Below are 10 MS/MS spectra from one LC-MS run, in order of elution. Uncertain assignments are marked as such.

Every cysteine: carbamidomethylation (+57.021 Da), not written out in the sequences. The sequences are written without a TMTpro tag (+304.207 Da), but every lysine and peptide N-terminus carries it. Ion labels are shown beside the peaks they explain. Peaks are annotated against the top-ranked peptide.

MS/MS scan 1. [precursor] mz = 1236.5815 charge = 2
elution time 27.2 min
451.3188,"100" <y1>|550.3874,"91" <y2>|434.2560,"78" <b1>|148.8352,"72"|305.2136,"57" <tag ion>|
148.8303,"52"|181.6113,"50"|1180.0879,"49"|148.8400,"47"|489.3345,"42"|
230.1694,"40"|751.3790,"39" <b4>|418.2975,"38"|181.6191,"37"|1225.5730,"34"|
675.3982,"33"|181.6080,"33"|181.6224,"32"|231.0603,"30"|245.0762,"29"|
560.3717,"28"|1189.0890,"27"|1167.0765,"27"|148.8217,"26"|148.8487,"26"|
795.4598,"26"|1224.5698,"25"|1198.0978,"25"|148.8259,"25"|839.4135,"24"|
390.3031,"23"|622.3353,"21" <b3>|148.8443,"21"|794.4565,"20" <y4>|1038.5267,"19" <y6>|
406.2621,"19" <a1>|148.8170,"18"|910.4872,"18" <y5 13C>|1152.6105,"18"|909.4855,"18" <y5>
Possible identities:
1) ESTES(ph)SNTTIEDEDVK, probability 0.60
2) ESTESS(ph)NTTIEDEDVK, probability 0.25
3) ESTESSNT(ph)TIEDEDVK, probability 0.10
4) ESTESSNTT(ph)IEDEDVK, probability 0.05
Precursor neutral mass: 2471.148 Da

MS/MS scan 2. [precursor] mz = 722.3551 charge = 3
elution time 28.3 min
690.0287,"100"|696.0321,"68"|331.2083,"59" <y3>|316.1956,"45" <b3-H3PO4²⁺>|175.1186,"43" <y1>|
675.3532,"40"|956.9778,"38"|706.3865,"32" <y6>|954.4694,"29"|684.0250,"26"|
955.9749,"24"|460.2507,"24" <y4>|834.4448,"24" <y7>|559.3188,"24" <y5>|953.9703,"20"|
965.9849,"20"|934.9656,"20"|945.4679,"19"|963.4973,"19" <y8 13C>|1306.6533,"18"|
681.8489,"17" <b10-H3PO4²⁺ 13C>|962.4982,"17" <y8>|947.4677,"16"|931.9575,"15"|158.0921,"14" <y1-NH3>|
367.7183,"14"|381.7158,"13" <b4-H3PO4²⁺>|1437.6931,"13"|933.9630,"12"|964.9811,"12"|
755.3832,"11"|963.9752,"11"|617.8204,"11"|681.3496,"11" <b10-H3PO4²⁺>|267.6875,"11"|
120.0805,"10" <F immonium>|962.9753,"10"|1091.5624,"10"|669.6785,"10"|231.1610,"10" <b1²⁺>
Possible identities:
1) RTS(ph)MGGTQQQFVEGVR, probability 0.85
2) RT(ph)SMGGTQQQFVEGVR, probability 0.10
Molecular formula: C81[13C]7H147N26[15N]2O31PS
Precursor mass error: +0.6 ppm
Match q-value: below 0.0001
Precursor neutral mass: 2164.043 Da

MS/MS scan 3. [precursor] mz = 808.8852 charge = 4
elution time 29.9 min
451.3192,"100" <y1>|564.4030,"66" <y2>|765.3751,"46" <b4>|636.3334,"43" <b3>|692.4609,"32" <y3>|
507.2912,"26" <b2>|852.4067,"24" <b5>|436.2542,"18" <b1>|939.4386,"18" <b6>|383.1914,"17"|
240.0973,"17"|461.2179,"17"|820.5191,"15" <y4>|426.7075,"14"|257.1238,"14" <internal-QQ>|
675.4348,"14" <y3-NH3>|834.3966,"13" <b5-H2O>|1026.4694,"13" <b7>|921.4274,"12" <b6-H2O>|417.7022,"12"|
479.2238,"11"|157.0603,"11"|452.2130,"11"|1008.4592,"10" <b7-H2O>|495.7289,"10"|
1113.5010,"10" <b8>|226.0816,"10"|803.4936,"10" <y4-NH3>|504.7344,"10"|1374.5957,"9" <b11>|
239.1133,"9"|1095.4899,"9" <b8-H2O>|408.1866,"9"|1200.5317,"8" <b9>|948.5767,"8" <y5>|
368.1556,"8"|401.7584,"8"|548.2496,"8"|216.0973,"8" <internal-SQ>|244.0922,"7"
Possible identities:
1) MAEESSSSSSSSS(ph)PTAATSQQQQLK, probability 0.55
2) MAEESSSSSSSSSPTAATS(ph)QQQQLK, probability 0.10
3) MAEESSSSSSSS(ph)SPTAATSQQQQLK, probability 0.10
4) MAEESSSSSSSSSPTAAT(ph)SQQQQLK, probability 0.05
Precursor neutral mass: 3231.512 Da

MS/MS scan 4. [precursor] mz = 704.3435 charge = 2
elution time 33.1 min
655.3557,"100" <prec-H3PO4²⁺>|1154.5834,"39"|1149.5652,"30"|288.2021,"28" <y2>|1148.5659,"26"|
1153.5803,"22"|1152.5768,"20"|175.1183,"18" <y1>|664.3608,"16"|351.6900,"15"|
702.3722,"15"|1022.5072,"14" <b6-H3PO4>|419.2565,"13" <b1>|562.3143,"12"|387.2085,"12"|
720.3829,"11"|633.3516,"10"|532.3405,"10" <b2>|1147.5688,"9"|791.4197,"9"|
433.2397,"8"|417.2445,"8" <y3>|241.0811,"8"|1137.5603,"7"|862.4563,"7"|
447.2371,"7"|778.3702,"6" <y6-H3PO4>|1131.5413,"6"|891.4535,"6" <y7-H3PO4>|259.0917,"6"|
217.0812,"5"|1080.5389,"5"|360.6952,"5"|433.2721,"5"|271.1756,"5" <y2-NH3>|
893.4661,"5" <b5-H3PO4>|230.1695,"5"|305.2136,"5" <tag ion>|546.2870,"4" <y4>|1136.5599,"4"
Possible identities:
1) NIYS(ph)EELR, probability 0.90
Molecular formula: C52[13C]7H96N13[15N]2O22P
Precursor mass error: -3.1 ppm
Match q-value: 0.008
Precursor neutral mass: 1406.672 Da

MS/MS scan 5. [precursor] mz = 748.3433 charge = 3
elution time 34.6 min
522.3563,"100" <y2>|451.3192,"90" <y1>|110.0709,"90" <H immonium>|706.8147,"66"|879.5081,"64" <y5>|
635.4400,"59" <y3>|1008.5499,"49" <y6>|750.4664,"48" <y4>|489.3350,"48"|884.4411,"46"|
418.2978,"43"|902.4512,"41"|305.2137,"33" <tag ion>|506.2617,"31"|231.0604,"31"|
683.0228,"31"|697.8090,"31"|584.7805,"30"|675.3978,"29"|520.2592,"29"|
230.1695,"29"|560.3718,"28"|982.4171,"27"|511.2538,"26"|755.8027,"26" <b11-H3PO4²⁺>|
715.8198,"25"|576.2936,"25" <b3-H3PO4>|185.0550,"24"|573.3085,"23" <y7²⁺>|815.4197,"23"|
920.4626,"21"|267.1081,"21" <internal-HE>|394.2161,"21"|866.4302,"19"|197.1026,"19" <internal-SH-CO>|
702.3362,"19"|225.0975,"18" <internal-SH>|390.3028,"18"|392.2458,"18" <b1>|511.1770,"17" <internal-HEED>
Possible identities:
1) SS(ph)DGS(ph)LSHEEDLAK, probability 0.65
2) SS(ph)DGSLS(ph)HEEDLAK, probability 0.20
3) SSDGS(ph)LS(ph)HEEDLAK, probability 0.10
Precursor neutral mass: 2242.008 Da

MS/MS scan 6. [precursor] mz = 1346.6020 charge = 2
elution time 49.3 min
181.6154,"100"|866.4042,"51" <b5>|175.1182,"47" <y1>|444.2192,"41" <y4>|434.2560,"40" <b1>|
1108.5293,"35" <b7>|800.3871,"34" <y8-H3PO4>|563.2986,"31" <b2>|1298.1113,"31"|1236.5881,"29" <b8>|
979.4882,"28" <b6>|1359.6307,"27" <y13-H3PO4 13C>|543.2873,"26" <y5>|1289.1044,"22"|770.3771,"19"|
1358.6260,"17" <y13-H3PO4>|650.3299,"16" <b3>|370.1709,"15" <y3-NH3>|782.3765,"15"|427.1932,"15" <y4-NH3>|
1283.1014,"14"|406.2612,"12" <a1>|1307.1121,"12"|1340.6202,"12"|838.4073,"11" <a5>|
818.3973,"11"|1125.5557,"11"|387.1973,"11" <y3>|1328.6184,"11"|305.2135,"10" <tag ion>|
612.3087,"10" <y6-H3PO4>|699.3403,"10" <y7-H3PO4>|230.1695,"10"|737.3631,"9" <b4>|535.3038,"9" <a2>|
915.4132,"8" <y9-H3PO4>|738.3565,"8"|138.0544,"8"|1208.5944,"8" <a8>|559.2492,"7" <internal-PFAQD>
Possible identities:
1) EESSELEQPFAQDTSS(ph)VGPDR, probability 0.90
2) EESSELEQPFAQDTS(ph)SVGPDR, probability 0.05
Molecular formula: C103[13C]7H172N27[15N]2O47P
Precursor mass error: +0.8 ppm
Precursor neutral mass: 2691.189 Da

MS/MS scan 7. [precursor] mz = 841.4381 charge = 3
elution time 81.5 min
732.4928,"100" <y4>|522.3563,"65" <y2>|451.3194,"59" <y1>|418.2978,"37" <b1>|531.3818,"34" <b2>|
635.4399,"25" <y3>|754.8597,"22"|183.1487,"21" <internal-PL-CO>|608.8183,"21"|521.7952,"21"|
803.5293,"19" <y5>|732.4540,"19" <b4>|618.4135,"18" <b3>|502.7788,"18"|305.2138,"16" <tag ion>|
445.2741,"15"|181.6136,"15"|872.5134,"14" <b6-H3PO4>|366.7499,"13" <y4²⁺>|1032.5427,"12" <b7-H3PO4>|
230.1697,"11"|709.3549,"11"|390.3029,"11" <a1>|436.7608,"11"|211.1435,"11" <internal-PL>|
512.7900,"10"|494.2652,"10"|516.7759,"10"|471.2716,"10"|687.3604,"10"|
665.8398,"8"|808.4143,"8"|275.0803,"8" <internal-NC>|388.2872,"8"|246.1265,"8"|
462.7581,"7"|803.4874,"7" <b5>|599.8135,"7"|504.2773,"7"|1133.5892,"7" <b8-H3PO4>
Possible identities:
1) IISNAS(ph)CTTNCLAPLAK, probability 0.99
Molecular formula: C92[13C]14H183N24[15N]4O35PS2
Precursor mass error: -0.2 ppm
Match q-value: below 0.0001
Precursor neutral mass: 2521.292 Da

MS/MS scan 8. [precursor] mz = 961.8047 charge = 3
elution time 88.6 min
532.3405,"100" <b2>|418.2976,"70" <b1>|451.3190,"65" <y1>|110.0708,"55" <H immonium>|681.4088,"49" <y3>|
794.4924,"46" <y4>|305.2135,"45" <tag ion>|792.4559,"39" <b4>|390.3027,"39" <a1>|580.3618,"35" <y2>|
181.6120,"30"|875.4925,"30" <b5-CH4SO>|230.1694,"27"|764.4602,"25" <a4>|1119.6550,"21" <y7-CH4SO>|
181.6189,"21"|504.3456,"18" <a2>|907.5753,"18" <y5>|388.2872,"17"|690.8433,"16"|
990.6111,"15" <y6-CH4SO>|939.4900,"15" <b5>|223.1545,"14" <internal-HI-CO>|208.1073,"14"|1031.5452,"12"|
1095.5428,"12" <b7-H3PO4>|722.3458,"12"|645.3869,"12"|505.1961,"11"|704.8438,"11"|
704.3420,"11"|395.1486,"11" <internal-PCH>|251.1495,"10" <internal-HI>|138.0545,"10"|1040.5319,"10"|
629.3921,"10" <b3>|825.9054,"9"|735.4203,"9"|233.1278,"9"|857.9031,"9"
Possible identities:
1) INPYM(ox)SS(ph)PCHIEM(ox)ILTEK, probability 0.65
2) INPYM(ox)S(ph)SPCHIEM(ox)ILTEK, probability 0.30
Precursor neutral mass: 2882.392 Da

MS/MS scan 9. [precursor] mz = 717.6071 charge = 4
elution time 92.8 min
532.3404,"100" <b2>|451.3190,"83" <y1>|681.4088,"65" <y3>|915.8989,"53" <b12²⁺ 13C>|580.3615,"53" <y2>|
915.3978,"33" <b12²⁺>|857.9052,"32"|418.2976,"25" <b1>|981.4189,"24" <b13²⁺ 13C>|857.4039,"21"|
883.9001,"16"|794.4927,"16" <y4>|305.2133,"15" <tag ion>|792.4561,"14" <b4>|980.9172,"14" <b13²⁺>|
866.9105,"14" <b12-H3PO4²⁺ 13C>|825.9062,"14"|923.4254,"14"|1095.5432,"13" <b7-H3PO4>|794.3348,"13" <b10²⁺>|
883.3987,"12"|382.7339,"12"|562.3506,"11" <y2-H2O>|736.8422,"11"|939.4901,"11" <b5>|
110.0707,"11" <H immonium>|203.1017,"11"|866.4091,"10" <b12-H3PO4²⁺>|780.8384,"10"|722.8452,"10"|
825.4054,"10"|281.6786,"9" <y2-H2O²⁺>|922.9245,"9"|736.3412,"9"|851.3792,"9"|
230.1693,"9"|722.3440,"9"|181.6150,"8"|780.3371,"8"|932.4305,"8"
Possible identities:
1) INPYM(ox)SS(ph)PCHIEMILTEK, probability 0.80
2) INPYM(ox)S(ph)SPCHIEMILTEK, probability 0.20
Precursor neutral mass: 2866.399 Da

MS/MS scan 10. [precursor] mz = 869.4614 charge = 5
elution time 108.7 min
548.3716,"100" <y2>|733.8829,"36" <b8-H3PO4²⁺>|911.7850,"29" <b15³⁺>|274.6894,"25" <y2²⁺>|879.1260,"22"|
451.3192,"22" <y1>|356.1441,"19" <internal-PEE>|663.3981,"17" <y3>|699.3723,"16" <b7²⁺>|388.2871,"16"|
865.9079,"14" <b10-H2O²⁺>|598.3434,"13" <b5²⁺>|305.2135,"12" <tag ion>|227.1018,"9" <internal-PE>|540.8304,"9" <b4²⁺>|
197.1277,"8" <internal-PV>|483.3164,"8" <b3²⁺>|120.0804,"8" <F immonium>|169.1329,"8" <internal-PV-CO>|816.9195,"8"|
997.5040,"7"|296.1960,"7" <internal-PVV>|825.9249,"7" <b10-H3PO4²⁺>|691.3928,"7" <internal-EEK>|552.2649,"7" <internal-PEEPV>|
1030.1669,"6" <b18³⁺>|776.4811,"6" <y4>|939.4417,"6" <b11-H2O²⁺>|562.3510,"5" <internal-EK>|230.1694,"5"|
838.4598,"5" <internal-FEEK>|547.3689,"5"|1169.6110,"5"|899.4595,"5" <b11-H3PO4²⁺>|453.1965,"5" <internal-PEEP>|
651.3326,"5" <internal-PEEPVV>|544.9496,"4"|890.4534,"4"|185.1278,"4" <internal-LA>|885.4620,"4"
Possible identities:
1) KLDDDSDS(ph)PSFFEEKPEEPVVLALDPK, probability 0.95
Molecular formula: C168[13C]28H309N34[15N]8O64P
Precursor mass error: +1.2 ppm
Precursor neutral mass: 4342.271 Da

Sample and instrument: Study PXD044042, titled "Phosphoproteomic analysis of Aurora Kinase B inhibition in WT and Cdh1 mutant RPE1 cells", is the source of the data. Sample species: Homo sapiens. The study asks how inhibition of Aurora kinase B with barasertib changes protein phosphorylation in wild-type and Cdh1 mutant RPE1 cells. Conditions were multiplexed with TMT16 labelling, and phosphopeptides were enriched and analysed; both runs hold the pooled labelled mix. The sample: strain: RPE1; material: cells; tmt mix: wild type and Cdh1 mutant, barasertib and untreated. Digestion enzyme: trypsin. Which instrument and fragmentation? Orbitrap Eclipse and HCD.